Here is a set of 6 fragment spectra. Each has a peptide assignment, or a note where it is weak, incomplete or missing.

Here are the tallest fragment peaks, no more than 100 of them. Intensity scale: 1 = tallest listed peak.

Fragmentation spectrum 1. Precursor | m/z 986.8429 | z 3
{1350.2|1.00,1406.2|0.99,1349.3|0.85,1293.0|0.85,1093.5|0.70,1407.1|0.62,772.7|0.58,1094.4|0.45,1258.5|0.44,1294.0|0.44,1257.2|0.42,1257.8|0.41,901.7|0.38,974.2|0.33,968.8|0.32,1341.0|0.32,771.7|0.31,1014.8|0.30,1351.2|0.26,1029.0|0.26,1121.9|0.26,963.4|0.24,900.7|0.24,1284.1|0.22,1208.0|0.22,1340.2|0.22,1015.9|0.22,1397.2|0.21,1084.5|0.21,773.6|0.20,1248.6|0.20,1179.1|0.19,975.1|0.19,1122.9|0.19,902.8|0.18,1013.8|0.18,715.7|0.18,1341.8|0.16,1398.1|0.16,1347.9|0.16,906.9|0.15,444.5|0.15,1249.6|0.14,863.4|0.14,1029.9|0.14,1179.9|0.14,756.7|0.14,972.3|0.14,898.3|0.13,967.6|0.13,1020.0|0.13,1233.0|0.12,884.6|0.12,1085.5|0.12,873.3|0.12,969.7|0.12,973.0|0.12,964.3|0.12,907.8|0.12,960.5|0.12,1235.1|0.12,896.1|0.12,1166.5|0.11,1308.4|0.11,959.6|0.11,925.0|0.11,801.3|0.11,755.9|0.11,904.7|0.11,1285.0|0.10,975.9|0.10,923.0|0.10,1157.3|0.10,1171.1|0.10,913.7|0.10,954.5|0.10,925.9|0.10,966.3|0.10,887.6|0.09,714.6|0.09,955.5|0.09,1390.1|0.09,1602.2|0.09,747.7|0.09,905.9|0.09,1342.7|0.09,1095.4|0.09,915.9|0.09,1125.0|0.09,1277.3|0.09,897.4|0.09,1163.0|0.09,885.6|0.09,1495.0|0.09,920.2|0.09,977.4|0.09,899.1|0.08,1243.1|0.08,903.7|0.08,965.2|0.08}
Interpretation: Q(deam)ILSHAFDVEEQIVDSMLEGNGVAIIK as its M+2 isotope
ID confidence: speculative
Next best: QILSHAFDVEEQIVDSMLEGN(deam)GVAIIK as its M+2 isotope (speculative)
Peak labels (best match): 444.5 is y4 | 714.6 is y7 or y14-H2O²⁺ | 771.7 is y8 | 863.4 is b15²⁺ | 906.9 is b16²⁺ | 1029.0 is b18²⁺ | 1093.5 is b19²⁺ | 1179.1 is b21²⁺ | 1257.2 is b23²⁺ | 1257.8 is y23²⁺ | 1293.0 is b24²⁺ | 1349.3 is b25²⁺

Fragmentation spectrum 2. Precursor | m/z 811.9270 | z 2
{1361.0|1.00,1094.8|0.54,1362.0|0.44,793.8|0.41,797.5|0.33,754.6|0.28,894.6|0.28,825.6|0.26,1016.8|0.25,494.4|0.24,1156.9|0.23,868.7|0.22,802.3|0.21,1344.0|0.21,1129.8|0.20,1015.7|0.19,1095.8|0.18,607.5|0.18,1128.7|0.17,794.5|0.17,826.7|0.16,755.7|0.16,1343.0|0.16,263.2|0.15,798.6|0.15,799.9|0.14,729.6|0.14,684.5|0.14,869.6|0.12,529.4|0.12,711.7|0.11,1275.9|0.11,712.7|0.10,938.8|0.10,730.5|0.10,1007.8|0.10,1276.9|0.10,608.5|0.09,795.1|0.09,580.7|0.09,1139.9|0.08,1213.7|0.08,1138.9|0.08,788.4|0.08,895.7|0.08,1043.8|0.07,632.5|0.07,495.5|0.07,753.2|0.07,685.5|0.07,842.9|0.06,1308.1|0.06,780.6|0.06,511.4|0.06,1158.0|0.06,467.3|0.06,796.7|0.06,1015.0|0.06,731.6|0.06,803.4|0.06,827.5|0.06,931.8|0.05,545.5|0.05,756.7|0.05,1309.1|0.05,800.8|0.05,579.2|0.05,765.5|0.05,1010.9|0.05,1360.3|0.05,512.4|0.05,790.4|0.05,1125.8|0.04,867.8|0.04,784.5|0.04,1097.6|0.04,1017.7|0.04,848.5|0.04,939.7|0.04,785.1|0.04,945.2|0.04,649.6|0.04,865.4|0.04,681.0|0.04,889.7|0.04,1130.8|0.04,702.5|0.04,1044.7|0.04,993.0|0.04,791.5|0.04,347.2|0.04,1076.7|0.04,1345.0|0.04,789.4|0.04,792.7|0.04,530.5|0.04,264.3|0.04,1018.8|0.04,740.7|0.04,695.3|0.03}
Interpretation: ESVNVSLSNLLGFPF
ID confidence: firm
Next best: none found
PTMs: none; Taxon: Selaginella moellendorffii; Cleavage: one end was not made by the enzyme
Peak labels: 263.2 is y2 | 467.3 is y4 | 511.4 is b5-H2O | 529.4 is b5 | 530.5 is b5 M+1 | 580.7 is y5 | 729.6 is b7 | 894.6 is y8 | 895.7 is y8 M+1 | 1007.8 is y9 | 1015.7 is a10 | 1043.8 is b10 | 1044.7 is b10 M+1 | 1076.7 is y10-H2O | 1094.8 is y10 | 1095.8 is y10 M+1 | 1128.7 is a11 | 1138.9 is b11-H2O | 1139.9 is b11-NH3 | 1156.9 is b11 | 1158.0 is b11 M+1 | 1213.7 is b12 | 1344.0 is b13-NH3 | 1345.0 is b13-NH3 M+1 | 1361.0 is b13 | 1362.0 is b13 M+1

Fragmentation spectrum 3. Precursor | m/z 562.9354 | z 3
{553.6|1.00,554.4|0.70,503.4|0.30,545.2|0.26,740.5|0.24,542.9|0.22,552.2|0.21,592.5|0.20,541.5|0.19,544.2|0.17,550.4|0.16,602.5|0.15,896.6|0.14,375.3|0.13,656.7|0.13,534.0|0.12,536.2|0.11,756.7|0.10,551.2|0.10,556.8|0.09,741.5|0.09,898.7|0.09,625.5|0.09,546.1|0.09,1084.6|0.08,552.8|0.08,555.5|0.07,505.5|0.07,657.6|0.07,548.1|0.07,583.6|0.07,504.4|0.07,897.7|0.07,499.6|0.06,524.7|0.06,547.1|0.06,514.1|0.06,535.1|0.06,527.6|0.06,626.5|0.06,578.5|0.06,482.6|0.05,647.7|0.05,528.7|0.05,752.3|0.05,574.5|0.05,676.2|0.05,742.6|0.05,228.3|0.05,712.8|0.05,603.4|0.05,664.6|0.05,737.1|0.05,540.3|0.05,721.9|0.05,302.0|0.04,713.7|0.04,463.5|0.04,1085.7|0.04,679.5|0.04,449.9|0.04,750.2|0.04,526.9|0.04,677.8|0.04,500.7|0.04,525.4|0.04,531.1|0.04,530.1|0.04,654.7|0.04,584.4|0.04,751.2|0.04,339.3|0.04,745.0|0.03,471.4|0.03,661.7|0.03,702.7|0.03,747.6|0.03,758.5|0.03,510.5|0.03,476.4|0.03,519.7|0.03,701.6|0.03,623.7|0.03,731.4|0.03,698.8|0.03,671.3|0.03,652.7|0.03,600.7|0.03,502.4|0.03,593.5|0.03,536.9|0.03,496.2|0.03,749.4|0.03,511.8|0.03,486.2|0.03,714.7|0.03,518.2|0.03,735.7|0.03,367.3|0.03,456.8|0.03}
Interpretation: SSNWHDDELVQISR as its M+1 isotope
ID confidence: speculative
Next best: none found
Peak labels: 375.3 is y3 | 503.4 is y4 | 504.4 is y4 M+1 | 534.0 is b9-H2O²⁺ or y13³⁺ | 542.9 is b9²⁺ | 556.8 is precursor-H2O³⁺ | 592.5 is b10²⁺ | 602.5 is y5 | 603.4 is y5 M+1 | 656.7 is b11²⁺ | 756.7 is y12²⁺ or b13²⁺ | 1084.6 is b9 | 1085.7 is b9 M+1

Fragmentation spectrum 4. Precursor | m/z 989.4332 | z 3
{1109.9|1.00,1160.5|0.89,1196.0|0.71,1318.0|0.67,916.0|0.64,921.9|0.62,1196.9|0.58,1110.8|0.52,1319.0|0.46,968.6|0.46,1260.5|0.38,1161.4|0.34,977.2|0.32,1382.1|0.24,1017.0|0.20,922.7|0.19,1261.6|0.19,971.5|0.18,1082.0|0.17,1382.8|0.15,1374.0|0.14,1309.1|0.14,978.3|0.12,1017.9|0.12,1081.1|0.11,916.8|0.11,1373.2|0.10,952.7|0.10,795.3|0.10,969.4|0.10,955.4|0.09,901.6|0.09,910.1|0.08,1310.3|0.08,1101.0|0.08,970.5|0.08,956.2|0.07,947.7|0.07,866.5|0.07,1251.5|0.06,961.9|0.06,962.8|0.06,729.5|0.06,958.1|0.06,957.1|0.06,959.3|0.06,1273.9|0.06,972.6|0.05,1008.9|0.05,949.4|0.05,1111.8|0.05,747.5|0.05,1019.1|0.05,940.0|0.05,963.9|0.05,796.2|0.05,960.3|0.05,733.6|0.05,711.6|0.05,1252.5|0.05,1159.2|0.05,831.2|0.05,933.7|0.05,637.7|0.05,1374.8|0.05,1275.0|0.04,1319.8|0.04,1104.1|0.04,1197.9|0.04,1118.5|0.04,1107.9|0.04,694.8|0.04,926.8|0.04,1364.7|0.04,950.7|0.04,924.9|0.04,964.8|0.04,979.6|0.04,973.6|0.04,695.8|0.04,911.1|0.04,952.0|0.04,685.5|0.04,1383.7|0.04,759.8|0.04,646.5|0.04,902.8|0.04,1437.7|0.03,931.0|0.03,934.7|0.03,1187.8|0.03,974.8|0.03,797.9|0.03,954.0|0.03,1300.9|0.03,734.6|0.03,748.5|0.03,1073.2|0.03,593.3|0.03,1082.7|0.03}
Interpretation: TTQDEATGEETAAAAEDPAKEDQSGDQ(deam)AK as its M+1 isotope
ID confidence: tentative
Next best: TTQDEATGEETAAAAEDPAKEDQ(deam)SGDQAK as its M+1 isotope (speculative)
Taxon: Selaginella moellendorffii
Peak labels (best match): 795.3 is y15²⁺ | 952.7 is y19²⁺ | 1017.0 is y20²⁺ | 1109.9 is y22²⁺ | 1160.5 is y23²⁺ | 1196.0 is y24²⁺ | 1260.5 is y25²⁺ | 1309.1 is y26-H2O²⁺ | 1318.0 is y26²⁺ | 1373.2 is y27-H2O²⁺ | 1382.1 is y27²⁺

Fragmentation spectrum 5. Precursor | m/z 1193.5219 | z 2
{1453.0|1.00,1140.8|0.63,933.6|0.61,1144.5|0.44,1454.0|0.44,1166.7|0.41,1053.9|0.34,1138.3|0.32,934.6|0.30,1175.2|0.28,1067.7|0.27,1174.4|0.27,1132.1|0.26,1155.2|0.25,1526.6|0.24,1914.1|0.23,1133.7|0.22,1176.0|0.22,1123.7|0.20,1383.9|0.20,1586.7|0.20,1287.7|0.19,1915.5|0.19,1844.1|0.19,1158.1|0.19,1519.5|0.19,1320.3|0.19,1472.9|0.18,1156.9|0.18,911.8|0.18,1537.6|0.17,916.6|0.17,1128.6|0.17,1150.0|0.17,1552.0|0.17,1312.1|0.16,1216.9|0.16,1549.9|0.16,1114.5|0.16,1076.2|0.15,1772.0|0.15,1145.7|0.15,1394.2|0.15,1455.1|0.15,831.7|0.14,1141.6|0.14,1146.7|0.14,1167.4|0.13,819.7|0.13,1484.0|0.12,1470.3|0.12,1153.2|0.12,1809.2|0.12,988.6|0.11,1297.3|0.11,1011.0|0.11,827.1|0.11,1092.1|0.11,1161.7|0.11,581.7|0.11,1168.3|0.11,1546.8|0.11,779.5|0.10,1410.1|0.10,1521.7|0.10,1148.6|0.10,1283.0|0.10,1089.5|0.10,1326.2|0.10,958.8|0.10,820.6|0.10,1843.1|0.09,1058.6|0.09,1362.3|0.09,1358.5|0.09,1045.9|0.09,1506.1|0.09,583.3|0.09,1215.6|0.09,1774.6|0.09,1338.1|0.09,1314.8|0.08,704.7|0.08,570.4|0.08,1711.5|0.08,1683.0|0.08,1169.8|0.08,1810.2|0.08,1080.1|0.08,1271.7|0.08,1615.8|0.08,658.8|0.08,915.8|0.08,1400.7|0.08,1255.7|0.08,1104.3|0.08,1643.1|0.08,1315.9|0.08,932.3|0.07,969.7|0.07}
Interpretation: SVSVVAASDSPAHDEPPSDSSQES as its M+1 isotope
ID confidence: fair
Next best: none found
Peak labels: 916.6 is y9-NH3 | 933.6 is y9 | 934.6 is y9 M+1 | 1053.9 is b12-H2O | 1140.8 is b23²⁺ or y23-H2O²⁺ | 1150.0 is y23²⁺ | 1314.8 is y12 | 1315.9 is y12 M+1 | 1453.0 is b15 | 1454.0 is b15 M+1 | 1549.9 is b16 | 1772.0 is y17 | 1843.1 is y18 | 1914.1 is y19

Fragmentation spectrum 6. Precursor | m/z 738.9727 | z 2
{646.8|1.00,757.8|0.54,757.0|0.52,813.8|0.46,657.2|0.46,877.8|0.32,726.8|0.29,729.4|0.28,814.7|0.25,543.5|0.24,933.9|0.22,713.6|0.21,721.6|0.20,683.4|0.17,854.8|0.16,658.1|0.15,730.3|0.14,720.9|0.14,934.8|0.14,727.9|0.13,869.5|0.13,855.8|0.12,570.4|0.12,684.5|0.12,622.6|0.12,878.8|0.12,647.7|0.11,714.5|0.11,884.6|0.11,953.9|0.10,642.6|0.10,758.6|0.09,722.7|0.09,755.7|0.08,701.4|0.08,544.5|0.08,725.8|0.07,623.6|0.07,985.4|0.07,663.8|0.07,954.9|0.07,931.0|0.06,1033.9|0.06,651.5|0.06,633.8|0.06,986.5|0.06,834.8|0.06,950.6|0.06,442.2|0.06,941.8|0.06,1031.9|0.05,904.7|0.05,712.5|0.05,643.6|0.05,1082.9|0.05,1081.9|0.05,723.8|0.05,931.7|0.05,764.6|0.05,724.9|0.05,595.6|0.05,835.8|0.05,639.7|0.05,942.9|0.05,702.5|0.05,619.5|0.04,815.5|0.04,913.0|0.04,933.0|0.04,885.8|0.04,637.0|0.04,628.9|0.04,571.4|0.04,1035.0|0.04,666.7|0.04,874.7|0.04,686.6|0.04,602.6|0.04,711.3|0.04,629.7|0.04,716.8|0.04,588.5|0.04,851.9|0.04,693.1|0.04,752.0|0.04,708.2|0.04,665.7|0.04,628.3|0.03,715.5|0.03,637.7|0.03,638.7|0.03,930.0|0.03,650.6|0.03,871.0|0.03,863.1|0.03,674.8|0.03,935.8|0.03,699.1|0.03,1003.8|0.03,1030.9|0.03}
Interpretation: LAPIQVVIVPIWK as its M+1 isotope
ID confidence: good
Next best: none found
PTMs: none
Peak labels: 543.5 is y4 | 544.5 is y4 M+1 | 622.6 is b6 | 642.6 is y5 | 646.8 is y11²⁺ | 721.6 is b7 | 722.7 is b7 M+1 | 755.7 is y6 | 834.8 is b8 | 854.8 is y7 | 933.9 is b9 | 934.8 is b9 M+1 | 953.9 is y8 | 954.9 is y8 M+1 | 1030.9 is b10 | 1081.9 is y9

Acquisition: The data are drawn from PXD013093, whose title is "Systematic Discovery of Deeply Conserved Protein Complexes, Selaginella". Sample species: Selaginella moellendorffii. The proteins underwent trypsin digestion. The experiment used Orbitrap Fusion Lumos as its mass spectrometer. Fragment m/z values are accurate only to about 0.5.